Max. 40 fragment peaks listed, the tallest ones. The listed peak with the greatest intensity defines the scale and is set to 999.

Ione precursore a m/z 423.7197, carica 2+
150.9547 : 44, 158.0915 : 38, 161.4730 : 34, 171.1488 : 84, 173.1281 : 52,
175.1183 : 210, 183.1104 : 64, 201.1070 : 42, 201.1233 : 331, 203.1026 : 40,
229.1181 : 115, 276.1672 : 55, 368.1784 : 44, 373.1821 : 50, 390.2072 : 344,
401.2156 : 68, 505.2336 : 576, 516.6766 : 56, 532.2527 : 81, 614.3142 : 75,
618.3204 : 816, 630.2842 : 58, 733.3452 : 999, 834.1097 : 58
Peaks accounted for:
158.09	y1-NH3
175.12	y1
201.12	a2
229.12	b2
276.17	y2
373.18	y3-NH3
390.21	y3
505.23	y4
618.32	y5
733.35	y6
Top candidate: LDIDNTR 0.99
Elemental formula: C34H59N11O14
Calculated mass: 845.4243 Da
Mass error: +0.7 ppm
Intensity explained: 82%
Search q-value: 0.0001
From protein: Keratin, type I cytoskeletal 9 (KRT9, P35527)
Location: 227-233
Protein's organism: Homo sapiens
Peptide ends: one end was not made by the enzyme

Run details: Sample from Homo sapiens. Conditions of this sample: strain: LS174T; material: colon epithelial cell line. Digestion was done with trypsin. Measurements were performed with Q Exactive as the instrument. Fragment m/z values are singly charged equivalents where a charge could be assigned, and as recorded otherwise.